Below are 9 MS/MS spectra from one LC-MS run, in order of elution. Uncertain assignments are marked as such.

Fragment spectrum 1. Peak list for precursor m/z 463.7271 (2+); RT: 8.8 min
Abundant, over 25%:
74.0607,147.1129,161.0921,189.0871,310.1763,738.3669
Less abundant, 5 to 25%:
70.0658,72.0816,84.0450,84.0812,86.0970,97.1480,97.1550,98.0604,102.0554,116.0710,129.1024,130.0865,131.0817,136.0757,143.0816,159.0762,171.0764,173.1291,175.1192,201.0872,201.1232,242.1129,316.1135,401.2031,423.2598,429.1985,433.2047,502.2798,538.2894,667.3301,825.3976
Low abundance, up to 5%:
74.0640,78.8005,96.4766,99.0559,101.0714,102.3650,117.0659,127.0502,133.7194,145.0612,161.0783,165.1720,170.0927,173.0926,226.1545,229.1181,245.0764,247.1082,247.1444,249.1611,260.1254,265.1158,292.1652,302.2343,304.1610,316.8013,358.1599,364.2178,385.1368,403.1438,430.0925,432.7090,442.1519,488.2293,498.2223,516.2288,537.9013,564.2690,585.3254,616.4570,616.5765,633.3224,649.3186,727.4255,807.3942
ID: TSAEDLYK, very strong
Modified residues: none | Theoretical neutral mass: 925.4393 Da | Precursor mass error: +0.4 ppm | Measured neutral mass: 925.440 Da
Annotated peaks: 147.1129 -> y1, 310.1763 -> y2, 423.2598 -> y3, 538.2894 -> y4, 667.3301 -> y5, 738.3669 -> y6, 825.3976 -> y7, 189.0871 -> b2, 260.1254 -> b3, 129.1024 -> y1-H2O, 130.0865 -> y1-NH3, 292.1652 -> y2-H2O, 649.3186 -> y5-H2O, 807.3942 -> y7-H2O, 171.0764 -> b2-H2O, 242.1129 -> b3-H2O, 74.0607 -> a1, 161.0921 -> a2, 131.0817 -> internal SA-CO, 159.0762 -> internal SA, 173.0926 -> internal AE-CO, 201.0872 -> internal AE, 201.1232 -> internal DL-CO, 229.1181 -> internal DL, 245.0764 -> internal ED, 316.1135 -> internal AED, 358.1599 -> internal EDL, 403.1438 -> internal SAED, 429.1985 -> internal AEDL, 84.0450 -> immonium E-H2O, 84.0812 -> immonium K-NH3, 86.0970 -> immonium L/I, 102.0554 -> immonium E, 136.0757 -> immonium Y

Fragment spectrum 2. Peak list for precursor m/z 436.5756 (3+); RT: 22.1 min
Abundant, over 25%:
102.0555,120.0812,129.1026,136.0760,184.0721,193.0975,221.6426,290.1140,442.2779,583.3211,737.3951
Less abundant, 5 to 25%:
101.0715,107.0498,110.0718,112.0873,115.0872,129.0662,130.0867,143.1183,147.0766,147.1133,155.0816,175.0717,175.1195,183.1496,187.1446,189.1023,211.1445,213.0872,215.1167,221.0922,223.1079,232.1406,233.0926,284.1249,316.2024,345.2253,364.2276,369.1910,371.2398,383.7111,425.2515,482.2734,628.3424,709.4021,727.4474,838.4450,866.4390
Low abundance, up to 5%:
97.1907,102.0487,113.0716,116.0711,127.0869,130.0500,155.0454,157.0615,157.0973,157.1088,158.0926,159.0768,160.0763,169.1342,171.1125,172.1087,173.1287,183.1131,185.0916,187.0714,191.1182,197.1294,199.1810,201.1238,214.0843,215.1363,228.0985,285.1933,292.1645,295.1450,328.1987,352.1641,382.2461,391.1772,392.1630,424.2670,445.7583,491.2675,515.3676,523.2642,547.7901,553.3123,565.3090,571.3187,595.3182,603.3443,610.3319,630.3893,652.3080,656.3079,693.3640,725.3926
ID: TIRPDPGEPLGR, very strong
Modified residues: none | Theoretical neutral mass: 1306.6993 Da | Precursor mass error: +4.3 ppm | Measured neutral mass: 1306.705 Da
Annotated peaks: 175.1195 -> y1, 232.1406 -> y2, 345.2253 -> y3, 442.2779 -> y4, 221.6426 -> y4²⁺, 571.3187 -> y5, 628.3424 -> y6, 725.3926 -> y7, 215.1363 -> b2, 371.2398 -> b3, 583.3211 -> b5, 292.1645 -> b5²⁺, 737.3951 -> b7, 866.4390 -> b8, 157.1088 -> y1-H2O, 158.0926 -> y1-NH3, 215.1167 -> y2-NH3, 328.1987 -> y3-NH3, 424.2670 -> y4-H2O, 425.2515 -> y4-NH3, 553.3123 -> y5-H2O, 610.3319 -> y6-H2O, 595.3182 -> y11-NH3²⁺, 197.1294 -> b2-H2O, 565.3090 -> b5-H2O, 187.1446 -> a2, 709.4021 -> a7, 838.4450 -> a8, 284.1249 -> internal PGE, 369.1910 -> internal RPD, 482.2734 -> internal IRPD, 102.0555 -> immonium E, 112.0873 -> immonium R-NH3

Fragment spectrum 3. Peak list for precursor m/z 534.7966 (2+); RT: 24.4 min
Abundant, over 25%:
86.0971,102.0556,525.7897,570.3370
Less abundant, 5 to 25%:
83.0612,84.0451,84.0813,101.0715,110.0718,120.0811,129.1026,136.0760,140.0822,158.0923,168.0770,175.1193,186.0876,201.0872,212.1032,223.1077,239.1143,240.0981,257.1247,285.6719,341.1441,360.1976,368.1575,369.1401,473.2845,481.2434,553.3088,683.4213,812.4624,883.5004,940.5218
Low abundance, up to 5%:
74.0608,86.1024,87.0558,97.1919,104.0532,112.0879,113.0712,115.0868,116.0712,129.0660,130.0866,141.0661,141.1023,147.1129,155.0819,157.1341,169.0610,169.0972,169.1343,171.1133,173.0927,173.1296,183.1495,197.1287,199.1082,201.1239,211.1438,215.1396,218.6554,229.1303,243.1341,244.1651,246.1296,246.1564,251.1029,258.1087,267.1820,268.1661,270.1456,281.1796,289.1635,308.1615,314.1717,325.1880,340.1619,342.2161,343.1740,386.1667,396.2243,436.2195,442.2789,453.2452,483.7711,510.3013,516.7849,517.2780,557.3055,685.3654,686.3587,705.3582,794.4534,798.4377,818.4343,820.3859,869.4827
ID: TPAIQDGIPR with an M+1 precursor, moderate
Measured neutral mass: 1067.579 Da (M+1 peak)
Annotated peaks: 175.1193 -> y1, 442.2789 -> y4, 557.3055 -> y5, 685.3654 -> y6, 869.4827 -> y8, 483.7711 -> y9²⁺, 199.1082 -> b2, 270.1456 -> b3, 158.0923 -> y1-NH3, 74.0608 -> a1, 171.1133 -> a2, 525.7897 -> prec-NH3²⁺, 84.0451 -> immonium Q-NH3, 86.0971 -> immonium L/I, 101.0715 -> immonium Q, 112.0879 -> immonium R-NH3

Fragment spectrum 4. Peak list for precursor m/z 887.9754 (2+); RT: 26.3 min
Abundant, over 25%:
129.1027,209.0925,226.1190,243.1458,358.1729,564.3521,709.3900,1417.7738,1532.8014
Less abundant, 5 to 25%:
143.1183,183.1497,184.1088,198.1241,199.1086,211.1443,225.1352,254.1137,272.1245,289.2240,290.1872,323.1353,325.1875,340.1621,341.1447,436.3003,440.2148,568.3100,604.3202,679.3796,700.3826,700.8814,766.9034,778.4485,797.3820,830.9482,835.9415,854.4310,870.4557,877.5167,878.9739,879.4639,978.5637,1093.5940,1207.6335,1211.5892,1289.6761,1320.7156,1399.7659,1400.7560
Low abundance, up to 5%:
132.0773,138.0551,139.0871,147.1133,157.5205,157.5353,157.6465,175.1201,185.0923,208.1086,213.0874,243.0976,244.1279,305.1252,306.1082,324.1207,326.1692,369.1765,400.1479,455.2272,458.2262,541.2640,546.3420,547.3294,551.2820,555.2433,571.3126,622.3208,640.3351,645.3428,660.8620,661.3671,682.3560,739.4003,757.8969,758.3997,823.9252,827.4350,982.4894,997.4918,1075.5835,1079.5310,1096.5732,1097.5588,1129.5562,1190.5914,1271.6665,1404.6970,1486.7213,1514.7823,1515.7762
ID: NKDPLNDTVVDQFK[+14.0157]K, strong
Modified residues: methylation on K14 | Theoretical neutral mass: 1773.9261 Da | Precursor mass error: +5.7 ppm | Measured neutral mass: 1773.936 Da
Annotated peaks: 147.1133 -> y1, 289.2240 -> y2, 564.3521 -> y4, 679.3796 -> y5, 778.4485 -> y6, 877.5167 -> y7, 978.5637 -> y8, 1093.5940 -> y9, 1207.6335 -> y10, 604.3202 -> y10²⁺, 1320.7156 -> y11, 660.8620 -> y11²⁺, 1417.7738 -> y12, 709.3900 -> y12²⁺, 1532.8014 -> y13, 766.9034 -> y13²⁺, 830.9482 -> y14²⁺, 243.1458 -> b2, 358.1729 -> b3, 455.2272 -> b4, 568.3100 -> b5, 682.3560 -> b6, 797.3820 -> b7, 997.4918 -> b9, 1096.5732 -> b10, 1211.5892 -> b11, 1486.7213 -> b13, 129.1027 -> y1-H2O, 546.3420 -> y4-H2O, 547.3294 -> y4-NH3, 661.3671 -> y5-H2O, 1075.5835 -> y9-H2O, 1399.7659 -> y12-H2O, 1400.7560 -> y12-NH3, 700.3826 -> y12-H2O²⁺, 700.8814 -> y12-NH3²⁺, 1514.7823 -> y13-H2O, 1515.7762 -> y13-NH3, 757.8969 -> y13-H2O²⁺, 225.1352 -> b2-H2O, 226.1190 -> b2-NH3, 340.1621 -> b3-H2O, 341.1447 -> b3-NH3, 551.2820 -> b5-NH3, 1079.5310 -> b10-NH3, 878.9739 -> prec-H2O²⁺, 879.4639 -> prec-NH3²⁺, 183.1497 -> internal PL-CO, 185.0923 -> internal DP-CO, 211.1443 -> internal PL, 213.0874 -> internal DP, 244.1279 -> internal KD, 290.1872 -> internal FK[+14.0157], 325.1875 -> internal PLN, 326.1692 -> internal DPL, 440.2148 -> internal DPLN, 541.2640 -> internal PLNDT, 640.3351 -> internal PLNDTV, 758.3997 -> y13-H2O²⁺ isotope

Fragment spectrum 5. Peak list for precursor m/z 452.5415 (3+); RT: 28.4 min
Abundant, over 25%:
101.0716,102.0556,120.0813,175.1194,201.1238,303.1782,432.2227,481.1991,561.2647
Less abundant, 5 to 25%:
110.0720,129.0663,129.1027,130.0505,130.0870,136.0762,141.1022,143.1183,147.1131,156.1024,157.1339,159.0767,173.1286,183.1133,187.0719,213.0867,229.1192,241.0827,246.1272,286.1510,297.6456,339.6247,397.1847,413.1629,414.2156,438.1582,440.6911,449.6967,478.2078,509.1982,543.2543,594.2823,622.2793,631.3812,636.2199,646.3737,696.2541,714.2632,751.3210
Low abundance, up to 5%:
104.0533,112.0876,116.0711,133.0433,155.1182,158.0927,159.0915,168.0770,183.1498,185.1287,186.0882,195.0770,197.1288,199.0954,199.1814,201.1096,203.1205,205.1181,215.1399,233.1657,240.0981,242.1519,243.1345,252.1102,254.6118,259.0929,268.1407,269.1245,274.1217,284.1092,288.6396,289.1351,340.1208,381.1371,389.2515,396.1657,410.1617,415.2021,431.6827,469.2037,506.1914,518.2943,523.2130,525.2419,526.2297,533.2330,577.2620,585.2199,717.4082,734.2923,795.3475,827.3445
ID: DIQTALEEEQR and an aluminium ion in place of three protons (+23.958 Da), position not fixed by the fragments, strong
Measured neutral mass: 1354.603 Da
Annotated peaks: 175.1194 -> y1, 303.1782 -> y2, 432.2227 -> y3, 561.2647 -> y4, 714.2632 -> y5, 827.3445 -> y6, 449.6967 -> y7²⁺, 229.1192 -> b2, 795.3475 -> b7, 158.0927 -> y1-NH3, 286.1510 -> y2-NH3, 543.2543 -> y4-H2O, 696.2541 -> y5-H2O, 440.6911 -> y7-H2O²⁺, 201.1238 -> a2, 101.0716 -> immonium Q, 102.0556 -> immonium E, 112.0876 -> immonium R-NH3

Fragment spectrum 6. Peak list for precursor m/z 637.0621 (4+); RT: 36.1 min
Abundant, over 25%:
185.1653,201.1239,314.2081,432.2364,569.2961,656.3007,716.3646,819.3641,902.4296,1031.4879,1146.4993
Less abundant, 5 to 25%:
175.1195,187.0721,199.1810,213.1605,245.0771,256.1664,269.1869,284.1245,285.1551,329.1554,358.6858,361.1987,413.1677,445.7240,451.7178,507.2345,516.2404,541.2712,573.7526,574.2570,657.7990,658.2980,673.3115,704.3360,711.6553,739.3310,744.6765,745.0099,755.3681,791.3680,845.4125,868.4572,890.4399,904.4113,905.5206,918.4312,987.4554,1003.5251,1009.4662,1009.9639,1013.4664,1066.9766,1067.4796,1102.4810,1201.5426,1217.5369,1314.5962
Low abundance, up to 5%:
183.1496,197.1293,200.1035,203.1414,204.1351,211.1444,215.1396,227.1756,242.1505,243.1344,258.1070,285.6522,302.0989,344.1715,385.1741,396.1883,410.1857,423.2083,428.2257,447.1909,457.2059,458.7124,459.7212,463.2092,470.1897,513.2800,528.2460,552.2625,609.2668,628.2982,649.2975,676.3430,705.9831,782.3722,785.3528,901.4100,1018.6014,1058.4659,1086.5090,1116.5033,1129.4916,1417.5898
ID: SLLVN[+0.9840]GRPTEYPADEGEFHAWR, strong
Modified residues: deamidation on N5 | Theoretical neutral mass: 2544.2034 Da | Precursor mass error: +6.3 ppm | Measured neutral mass: 2544.219 Da
Annotated peaks: 175.1195 -> y1, 361.1987 -> y2, 432.2364 -> y3, 569.2961 -> y4, 285.1551 -> y4²⁺, 716.3646 -> y5, 358.6858 -> y5²⁺, 845.4125 -> y6, 423.2083 -> y6²⁺, 902.4296 -> y7, 451.7178 -> y7²⁺, 516.2404 -> y8²⁺, 1146.4993 -> y9, 573.7526 -> y9²⁺, 1217.5369 -> y10, 609.2668 -> y10²⁺, 1314.5962 -> y11, 657.7990 -> y11²⁺, 739.3310 -> y12²⁺, 1009.4662 -> y17²⁺, 673.3115 -> y17³⁺, 1066.9766 -> y18²⁺, 711.6553 -> y18³⁺, 1116.5033 -> y19²⁺, 744.6765 -> y19³⁺, 782.3722 -> y20³⁺, 201.1239 -> b2, 314.2081 -> b3, 344.1715 -> y2-NH3, 1013.4664 -> y8-H2O, 507.2345 -> y8-H2O²⁺, 1058.4659 -> y18-NH3²⁺, 185.1653 -> internal LV-CO, 187.0721 -> internal AD, 199.1810 -> internal LL-CO, 213.1605 -> internal LV, 227.1756 -> internal LL, 245.0771 -> internal DE, 284.1245 -> internal PAD, 302.0989 -> internal DEG, 329.1554 -> internal N[+0.9840]GR, 413.1677 -> internal PADE, 428.2257 -> internal VN[+0.9840]GR, 447.1909 -> internal YPAD, 470.1897 -> internal PADEG, 574.2570 -> y9²⁺ isotope, 658.2980 -> y11²⁺ isotope, 745.0099 -> y19³⁺ isotope, 1009.9639 -> y17²⁺ isotope, 1067.4796 -> y18²⁺ isotope

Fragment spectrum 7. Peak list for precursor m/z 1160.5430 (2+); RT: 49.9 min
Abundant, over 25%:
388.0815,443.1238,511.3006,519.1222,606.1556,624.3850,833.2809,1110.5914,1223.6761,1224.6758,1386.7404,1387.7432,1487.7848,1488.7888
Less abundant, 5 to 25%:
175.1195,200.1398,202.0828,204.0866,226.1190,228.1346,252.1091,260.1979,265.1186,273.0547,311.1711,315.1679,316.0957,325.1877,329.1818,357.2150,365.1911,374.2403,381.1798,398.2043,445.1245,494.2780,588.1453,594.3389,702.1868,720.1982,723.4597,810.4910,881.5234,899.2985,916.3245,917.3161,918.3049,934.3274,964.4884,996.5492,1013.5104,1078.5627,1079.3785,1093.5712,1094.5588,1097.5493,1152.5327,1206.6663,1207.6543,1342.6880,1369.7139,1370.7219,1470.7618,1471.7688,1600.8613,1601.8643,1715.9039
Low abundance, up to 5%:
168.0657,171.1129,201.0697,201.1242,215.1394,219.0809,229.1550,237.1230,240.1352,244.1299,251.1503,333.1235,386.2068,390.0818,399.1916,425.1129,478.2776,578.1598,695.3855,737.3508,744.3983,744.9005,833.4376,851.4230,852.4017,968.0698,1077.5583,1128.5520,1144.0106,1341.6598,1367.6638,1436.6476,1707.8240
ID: C[+39.9949]EDMSNLTYLNDASVLHNLK, moderate
Measured neutral mass: 2319.071 Da
Annotated peaks: 260.1979 -> y2, 374.2403 -> y3, 511.3006 -> y4, 624.3850 -> y5, 723.4597 -> y6, 810.4910 -> y7, 881.5234 -> y8, 996.5492 -> y9, 1110.5914 -> y10, 1223.6761 -> y11, 1386.7404 -> y12, 1487.7848 -> y13, 744.3983 -> y13²⁺, 1600.8613 -> y14, 273.0547 -> b2, 388.0815 -> b3, 519.1222 -> b4, 606.1556 -> b5, 720.1982 -> b6, 833.2809 -> b7, 934.3274 -> b8, 357.2150 -> y3-NH3, 494.2780 -> y4-NH3, 1093.5712 -> y10-NH3, 1369.7139 -> y12-NH3, 1470.7618 -> y13-NH3, 588.1453 -> b5-H2O, 702.1868 -> b6-H2O, 916.3245 -> b8-H2O, 1079.3785 -> b9-H2O, 578.1598 -> a5, 200.1398 -> internal NL-CO, 201.0697 -> internal MS-H2O, 202.0828 -> internal SN, 215.1394 -> internal LT, 219.0809 -> internal MS, 228.1346 -> internal NL, 237.1230 -> internal TY-CO, 251.1503 -> internal LH, 252.1091 -> internal HN, 265.1186 -> internal TY, 311.1711 -> internal NLT-H2O, 315.1679 -> internal SNL, 329.1818 -> internal NLT, 333.1235 -> internal MSN, 365.1911 -> internal LHN, 478.2776 -> internal LHNL, 744.9005 -> y13²⁺ isotope, 1224.6758 -> y11 isotope, 1370.7219 -> y12-NH3 isotope, 1387.7432 -> y12 isotope, 1471.7688 -> y13-NH3 isotope, 1488.7888 -> y13 isotope

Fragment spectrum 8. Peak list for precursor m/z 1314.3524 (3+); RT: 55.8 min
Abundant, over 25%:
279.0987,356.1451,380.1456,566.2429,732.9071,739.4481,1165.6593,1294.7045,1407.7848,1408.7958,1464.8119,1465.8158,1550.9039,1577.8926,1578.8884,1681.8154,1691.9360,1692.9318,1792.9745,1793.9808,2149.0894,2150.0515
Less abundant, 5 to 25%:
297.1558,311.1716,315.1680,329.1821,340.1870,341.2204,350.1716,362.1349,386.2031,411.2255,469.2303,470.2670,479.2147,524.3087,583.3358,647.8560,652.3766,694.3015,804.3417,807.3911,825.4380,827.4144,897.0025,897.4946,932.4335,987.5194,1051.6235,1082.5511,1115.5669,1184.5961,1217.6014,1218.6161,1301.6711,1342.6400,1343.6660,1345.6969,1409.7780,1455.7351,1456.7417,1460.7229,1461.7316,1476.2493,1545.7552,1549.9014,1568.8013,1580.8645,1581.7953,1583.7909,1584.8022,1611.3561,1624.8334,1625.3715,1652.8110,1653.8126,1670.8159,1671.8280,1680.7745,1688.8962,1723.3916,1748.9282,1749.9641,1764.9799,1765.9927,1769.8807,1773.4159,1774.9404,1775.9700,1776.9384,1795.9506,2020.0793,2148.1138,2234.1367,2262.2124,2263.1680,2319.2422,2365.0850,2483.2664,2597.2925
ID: AEGGAEPLPEGLFWLLLTGDVPTKAQAASLSKEWAER with an M+3 precursor, very weak; alternatively NGGQTLGNFFVNLPNSAAHSEVDYIANKRGFHPIVR with an M+1 precursor, very weak
The fragments do not clearly separate these candidates.
Measured neutral mass: 3940.035 Da (M+3 peak)
Annotated peaks, taking the likeliest candidate: 1465.8158 -> y26²⁺, 1776.9384 -> y32²⁺, 1793.9808 -> b17, 2263.1680 -> b22, 1624.8334 -> b32²⁺, 1775.9700 -> b17-H2O, 2148.1138 -> b21-H2O, 1773.4159 -> b34-H2O²⁺

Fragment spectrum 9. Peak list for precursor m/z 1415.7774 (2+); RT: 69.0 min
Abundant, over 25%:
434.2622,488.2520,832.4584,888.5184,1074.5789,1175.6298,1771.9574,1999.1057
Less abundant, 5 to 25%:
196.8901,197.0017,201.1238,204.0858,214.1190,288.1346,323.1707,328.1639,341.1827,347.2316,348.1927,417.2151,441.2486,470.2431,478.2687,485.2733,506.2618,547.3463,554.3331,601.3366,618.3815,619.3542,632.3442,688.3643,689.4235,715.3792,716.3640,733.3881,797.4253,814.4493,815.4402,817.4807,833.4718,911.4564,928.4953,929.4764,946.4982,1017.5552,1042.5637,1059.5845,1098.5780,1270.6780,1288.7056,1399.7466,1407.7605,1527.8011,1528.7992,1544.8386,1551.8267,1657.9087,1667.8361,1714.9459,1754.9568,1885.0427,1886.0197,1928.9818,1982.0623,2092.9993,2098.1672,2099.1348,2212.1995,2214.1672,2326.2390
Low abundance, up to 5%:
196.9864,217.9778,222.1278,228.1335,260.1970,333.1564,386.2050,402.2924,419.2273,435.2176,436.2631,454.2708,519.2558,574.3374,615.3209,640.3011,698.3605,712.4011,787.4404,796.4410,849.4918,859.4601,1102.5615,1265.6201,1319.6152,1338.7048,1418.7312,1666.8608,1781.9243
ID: SLFSALNVNIGGLQQLTGEAQAALSSIK, very strong
Modified residues: none | Theoretical neutral mass: 2829.5236 Da | Precursor mass error: +5.9 ppm | Measured neutral mass: 2829.540 Da
Annotated peaks: 260.1970 -> y2, 347.2316 -> y3, 434.2622 -> y4, 547.3463 -> y5, 618.3815 -> y6, 689.4235 -> y7, 817.4807 -> y8, 888.5184 -> y9, 1017.5552 -> y10, 1074.5789 -> y11, 1175.6298 -> y12, 1288.7056 -> y13, 1544.8386 -> y15, 1657.9087 -> y16, 1714.9459 -> y17, 1771.9574 -> y18, 1885.0427 -> y19, 1999.1057 -> y20, 2098.1672 -> y21, 2212.1995 -> y22, 201.1238 -> b2, 348.1927 -> b3, 435.2176 -> b4, 506.2618 -> b5, 619.3542 -> b6, 733.3881 -> b7, 832.4584 -> b8, 946.4982 -> b9, 1059.5845 -> b10, 1399.7466 -> y14-NH3, 1527.8011 -> y15-NH3, 1754.9568 -> y18-NH3, 1982.0623 -> y20-NH3, 417.2151 -> b4-H2O, 488.2520 -> b5-H2O, 601.3366 -> b6-H2O, 715.3792 -> b7-H2O, 716.3640 -> b7-NH3, 814.4493 -> b8-H2O, 815.4402 -> b8-NH3, 928.4953 -> b9-H2O, 929.4764 -> b9-NH3, 1042.5637 -> b10-NH3, 478.2687 -> a5, 214.1190 -> internal NV, 228.1335 -> internal LN, 328.1639 -> internal NVN, 386.2050 -> internal SALN, 419.2273 -> internal LFSA, 441.2486 -> internal LNVN, 1528.7992 -> y15-NH3 isotope

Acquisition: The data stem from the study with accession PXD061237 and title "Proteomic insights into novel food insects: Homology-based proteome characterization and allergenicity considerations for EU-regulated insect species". Six edible insect species were profiled by nanoflow LC-MS/MS to build homology-based protein databases and detect allergens. The design compares species rather than treatments. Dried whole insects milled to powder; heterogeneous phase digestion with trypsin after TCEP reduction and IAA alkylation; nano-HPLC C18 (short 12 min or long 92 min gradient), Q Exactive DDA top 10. The sample: material: dried whole insect powder. Proteins were digested with trypsin. Mass spectrometer used: Q Exactive HF.